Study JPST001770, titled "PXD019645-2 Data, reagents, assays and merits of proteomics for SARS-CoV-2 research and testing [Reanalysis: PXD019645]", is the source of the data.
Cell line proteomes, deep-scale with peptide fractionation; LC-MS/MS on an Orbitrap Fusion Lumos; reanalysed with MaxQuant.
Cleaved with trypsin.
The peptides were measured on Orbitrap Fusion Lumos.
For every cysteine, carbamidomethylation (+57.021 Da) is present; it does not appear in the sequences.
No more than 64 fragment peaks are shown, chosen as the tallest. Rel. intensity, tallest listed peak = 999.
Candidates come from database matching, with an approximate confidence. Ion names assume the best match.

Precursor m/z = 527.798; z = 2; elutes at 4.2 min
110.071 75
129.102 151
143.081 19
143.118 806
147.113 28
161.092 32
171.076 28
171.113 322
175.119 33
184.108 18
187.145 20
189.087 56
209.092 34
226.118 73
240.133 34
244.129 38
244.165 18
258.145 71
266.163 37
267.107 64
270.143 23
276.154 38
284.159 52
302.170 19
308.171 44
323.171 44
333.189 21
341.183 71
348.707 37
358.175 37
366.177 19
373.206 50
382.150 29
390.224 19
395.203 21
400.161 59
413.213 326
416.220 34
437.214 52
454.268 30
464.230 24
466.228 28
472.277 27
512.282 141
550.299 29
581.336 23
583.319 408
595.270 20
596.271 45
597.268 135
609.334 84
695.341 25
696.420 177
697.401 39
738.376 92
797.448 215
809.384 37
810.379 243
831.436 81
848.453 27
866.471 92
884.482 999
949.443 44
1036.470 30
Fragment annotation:
y1 +K: 147.113
y2 +E: 276.154
y3 +H: 413.213
y4 +V: 512.282
y5 +A: 583.319
y6^2 +I: 348.707
y7 +T: 797.448
y8 +S: 884.482
b2 +AV: 171.113
b3 +S: 258.145
b5 +TI: 472.277
b8^2 +AVH: 390.224
y1-H2O: 129.102
y3-H2O: 395.203
y8-H2O: 866.471
b3-H2O: 240.133
b4-H2O: 341.183
b5-H2O: 454.268
a2: 143.118
internal ST-CO: 161.092
internal ST-H2O: 171.076
internal ST: 189.087
internal HE: 267.107
internal STI-H2O: 284.159
internal STI: 302.170
internal AVH: 308.171
internal VHE: 366.177
internal STIA: 373.206
internal AVHE: 437.214
Imm-H: 110.071
Top hit: AVSTIAVHEK
Match confidence: secure
Monoisotopic mass: 1053.5819 Da
Explained intensity: 72%
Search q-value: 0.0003
Precursor neutral mass: 1053.581 Da
Order not shown by the fragments: A1-V2